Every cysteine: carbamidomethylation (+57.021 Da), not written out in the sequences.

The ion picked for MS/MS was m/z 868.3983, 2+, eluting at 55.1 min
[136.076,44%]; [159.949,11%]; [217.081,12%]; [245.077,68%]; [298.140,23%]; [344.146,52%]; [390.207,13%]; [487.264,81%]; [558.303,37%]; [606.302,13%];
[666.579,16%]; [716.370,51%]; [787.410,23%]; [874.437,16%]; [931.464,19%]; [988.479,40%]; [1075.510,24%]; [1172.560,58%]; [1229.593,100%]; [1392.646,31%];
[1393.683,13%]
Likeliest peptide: EDVYGPSGGSAGTAPSQR
Estimated confidence: almost certain
PTMs: none
Theoretical neutral mass: 1734.7809 Da
Mass error: +0.7 ppm
Explained intensity: 92%
Cleavages seen: 13 of 17
From protein: Uncharacterized protein (LtaPh_0304900, A0A640KCT2)
Residues: 576-593
Protein's organism: Leishmania tarentolae
Measured neutral mass: 1734.782 Da
Order not shown by the fragments: E1-D2, G12-T13, S16-R18
Fragment annotation: 390.207 y3 | 487.264 y4 | 558.303 y5 | 716.370 y7 | 787.410 y8 | 874.437 y9 | 931.464 y10 | 988.479 y11 | 1075.510 y12 | 1172.560 y13 | 1229.593 y14 | 1392.646 y15 | 245.077 b2 | 344.146 b3 | 606.302 y14-H2O²⁺ | 217.081 a2 | 136.076 imm. Y

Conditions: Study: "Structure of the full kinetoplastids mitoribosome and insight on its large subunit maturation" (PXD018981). Species in the dataset: Leishmania tarentolae and Trypanosoma cruzi cruzi. Peptides were generated by digestion with trypsin. Measured on Q Exactive (HCD).